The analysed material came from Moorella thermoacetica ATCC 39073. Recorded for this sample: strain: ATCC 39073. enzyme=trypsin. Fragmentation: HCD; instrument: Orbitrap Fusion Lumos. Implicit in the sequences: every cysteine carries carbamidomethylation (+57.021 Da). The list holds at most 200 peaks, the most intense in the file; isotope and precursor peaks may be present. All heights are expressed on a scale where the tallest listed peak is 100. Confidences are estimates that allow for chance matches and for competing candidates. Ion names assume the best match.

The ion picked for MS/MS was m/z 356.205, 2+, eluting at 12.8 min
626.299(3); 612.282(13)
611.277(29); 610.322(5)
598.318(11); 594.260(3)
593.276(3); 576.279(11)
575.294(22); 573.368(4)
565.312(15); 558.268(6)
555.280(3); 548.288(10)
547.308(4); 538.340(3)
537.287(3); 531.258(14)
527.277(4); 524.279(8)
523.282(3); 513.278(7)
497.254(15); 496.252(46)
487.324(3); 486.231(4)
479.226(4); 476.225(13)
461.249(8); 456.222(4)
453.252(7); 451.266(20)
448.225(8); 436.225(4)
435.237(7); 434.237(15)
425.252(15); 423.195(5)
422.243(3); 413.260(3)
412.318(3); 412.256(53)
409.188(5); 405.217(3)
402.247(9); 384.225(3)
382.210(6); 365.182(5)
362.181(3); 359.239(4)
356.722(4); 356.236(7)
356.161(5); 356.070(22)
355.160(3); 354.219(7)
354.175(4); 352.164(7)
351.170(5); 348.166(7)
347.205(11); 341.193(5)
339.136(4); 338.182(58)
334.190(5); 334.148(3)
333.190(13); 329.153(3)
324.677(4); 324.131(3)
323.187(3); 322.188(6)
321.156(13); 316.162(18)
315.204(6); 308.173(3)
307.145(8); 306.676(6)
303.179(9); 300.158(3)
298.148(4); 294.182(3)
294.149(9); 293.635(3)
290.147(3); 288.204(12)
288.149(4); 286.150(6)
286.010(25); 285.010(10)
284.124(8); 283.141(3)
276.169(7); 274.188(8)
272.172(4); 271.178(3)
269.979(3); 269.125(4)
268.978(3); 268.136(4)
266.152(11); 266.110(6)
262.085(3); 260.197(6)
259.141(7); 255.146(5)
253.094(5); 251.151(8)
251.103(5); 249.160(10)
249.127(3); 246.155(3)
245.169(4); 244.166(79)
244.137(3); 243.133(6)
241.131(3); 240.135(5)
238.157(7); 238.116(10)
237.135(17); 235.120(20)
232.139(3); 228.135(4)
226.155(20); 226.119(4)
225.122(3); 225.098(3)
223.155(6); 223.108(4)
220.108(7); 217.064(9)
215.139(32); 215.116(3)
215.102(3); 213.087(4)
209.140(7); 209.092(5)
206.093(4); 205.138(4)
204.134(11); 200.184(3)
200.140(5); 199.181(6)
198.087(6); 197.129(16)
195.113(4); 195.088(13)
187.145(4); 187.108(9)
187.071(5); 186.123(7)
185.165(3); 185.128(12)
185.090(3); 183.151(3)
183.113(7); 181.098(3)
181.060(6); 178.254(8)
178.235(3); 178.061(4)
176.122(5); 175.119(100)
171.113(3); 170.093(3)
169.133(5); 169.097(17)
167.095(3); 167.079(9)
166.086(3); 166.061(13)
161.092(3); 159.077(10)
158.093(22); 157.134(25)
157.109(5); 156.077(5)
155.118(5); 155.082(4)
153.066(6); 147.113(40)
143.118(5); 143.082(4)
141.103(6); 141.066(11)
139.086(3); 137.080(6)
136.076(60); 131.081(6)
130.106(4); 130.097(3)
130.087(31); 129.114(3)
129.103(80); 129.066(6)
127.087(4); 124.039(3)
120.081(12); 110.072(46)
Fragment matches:
129.10,y1-H2O
244.17,y2
412.26,y4
147.11,y1
130.09,y1-NH3
157.13,a2
226.16,y2-H2O
185.13,b2
598.32,y6
315.20,y3
245.17,y2 isotope
300.16,b3
413.26,y4 isotope
Candidate: LADPAPK (almost certain, 99%)
PTMs: none
Molecular formula: C32H54N8O10
Theoretical neutral mass: 710.3963 Da
Intensity explained: 19%
Bonds covered: 6 of 6
Measured neutral mass: 710.395 Da
Peptide ends: one end was not made by the enzyme